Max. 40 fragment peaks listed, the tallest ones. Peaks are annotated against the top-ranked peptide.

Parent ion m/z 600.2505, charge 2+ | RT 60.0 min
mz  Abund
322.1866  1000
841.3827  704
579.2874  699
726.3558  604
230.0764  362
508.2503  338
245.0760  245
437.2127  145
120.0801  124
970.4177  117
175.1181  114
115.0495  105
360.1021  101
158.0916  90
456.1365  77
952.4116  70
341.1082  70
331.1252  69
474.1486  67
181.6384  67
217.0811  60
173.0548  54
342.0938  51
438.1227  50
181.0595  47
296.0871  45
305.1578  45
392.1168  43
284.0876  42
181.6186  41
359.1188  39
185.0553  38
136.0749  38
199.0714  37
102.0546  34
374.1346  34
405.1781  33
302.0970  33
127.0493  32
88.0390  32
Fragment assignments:
y1 +R 175.12
y2 +F 322.19
y3 +D 437.21
y4 +A 508.25
y5 +A 579.29
y6 +F 726.36
y7 +D 841.38
y8 +E 970.42
b2 +GG 115.05
b3 +D 230.08
b4 +E 359.12
b5 +D 474.15
y1-NH3 158.09
y2-NH3 305.16
y8-H2O 952.41
b4-H2O 341.11
b5-H2O 456.14
a4 331.13
internal GD 173.05
internal DE-CO 217.08
internal DE 245.08
internal GDE-H2O 284.09
internal GDE 302.10
internal DED-H2O 342.09
internal DED 360.10
internal DFAA 405.18
imm D 88.04
imm E 102.05
imm F 120.08
First choice: GGDEDFAADFR, 99%
Calculated monoisotopic mass: 1198.4891 Da
Precursor error: -2.2 ppm
Neutral mass: 1198.486 Da
Stretches of unproven order: none

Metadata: The sample analysed here came from Arabidopsis thaliana. Recorded for this sample: genotype: DCS2 overexpression (YFP tag); treatment: immunoprecipitation bait DCS2 (YFP tag). Cleavage enzyme: trypsin. Measured on Orbitrap Fusion (HCD).